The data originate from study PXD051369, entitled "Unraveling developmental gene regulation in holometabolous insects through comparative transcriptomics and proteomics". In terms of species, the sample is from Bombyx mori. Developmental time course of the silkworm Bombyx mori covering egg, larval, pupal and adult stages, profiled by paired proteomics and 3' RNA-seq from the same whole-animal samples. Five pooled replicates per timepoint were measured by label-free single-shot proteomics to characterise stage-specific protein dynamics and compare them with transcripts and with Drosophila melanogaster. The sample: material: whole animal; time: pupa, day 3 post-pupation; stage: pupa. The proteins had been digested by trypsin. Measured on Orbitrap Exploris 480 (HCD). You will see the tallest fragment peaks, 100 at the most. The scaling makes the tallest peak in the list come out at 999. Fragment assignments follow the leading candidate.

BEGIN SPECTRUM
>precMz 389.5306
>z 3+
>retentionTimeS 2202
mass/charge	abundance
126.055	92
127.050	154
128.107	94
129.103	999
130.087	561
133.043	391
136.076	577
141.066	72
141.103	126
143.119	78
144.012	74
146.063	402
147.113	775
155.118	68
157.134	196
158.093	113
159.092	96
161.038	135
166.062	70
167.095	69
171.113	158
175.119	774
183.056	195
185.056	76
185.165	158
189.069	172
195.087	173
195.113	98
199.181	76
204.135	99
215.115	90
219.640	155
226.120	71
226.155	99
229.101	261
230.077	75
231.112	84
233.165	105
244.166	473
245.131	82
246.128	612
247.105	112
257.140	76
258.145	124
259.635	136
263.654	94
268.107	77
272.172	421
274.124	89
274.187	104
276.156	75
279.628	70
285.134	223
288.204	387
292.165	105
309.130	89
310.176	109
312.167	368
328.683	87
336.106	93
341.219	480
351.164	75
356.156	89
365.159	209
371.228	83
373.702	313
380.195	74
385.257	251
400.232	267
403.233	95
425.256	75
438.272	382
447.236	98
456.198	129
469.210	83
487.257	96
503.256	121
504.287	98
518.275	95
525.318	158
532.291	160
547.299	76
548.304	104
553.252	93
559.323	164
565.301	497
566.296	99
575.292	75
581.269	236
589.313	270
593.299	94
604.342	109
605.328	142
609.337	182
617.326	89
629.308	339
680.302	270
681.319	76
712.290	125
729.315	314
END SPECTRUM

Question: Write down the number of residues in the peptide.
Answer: Number of residues: 10.

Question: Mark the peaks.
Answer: 147.113 -> y1+ +K | 244.166 -> y2+ +P | 341.219 -> y3+ +P | 171.113 -> y3++ | 438.272 -> y4+ +P | 219.640 -> y4++ | 609.337 -> y6+ +GN | 373.702 -> y7++ +H | 447.236 -> y8++ +F | 274.124 -> b2+ +C(cam)I | 279.628 -> b4++ +FH | 729.315 -> b6+ +GN | 365.159 -> b6++ | 129.103 -> y1-H2O+ | 130.087 -> y1-NH3+ | 226.155 -> y2-H2O+ | 712.290 -> b6-NH3+ | 356.156 -> b6-H2O++ | 133.043 -> a1+ | 246.128 -> a2+ | 292.165 -> int. PPP | 309.130 -> int. HGN | 456.198 -> int. FHGN

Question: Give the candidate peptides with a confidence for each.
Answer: C(cam)IFHGNPPPK
Confidence: very high

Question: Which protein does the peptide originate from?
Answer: Hemolin (A0A8R2G963), residues 2995 to 3004 (shared; other genes: 5).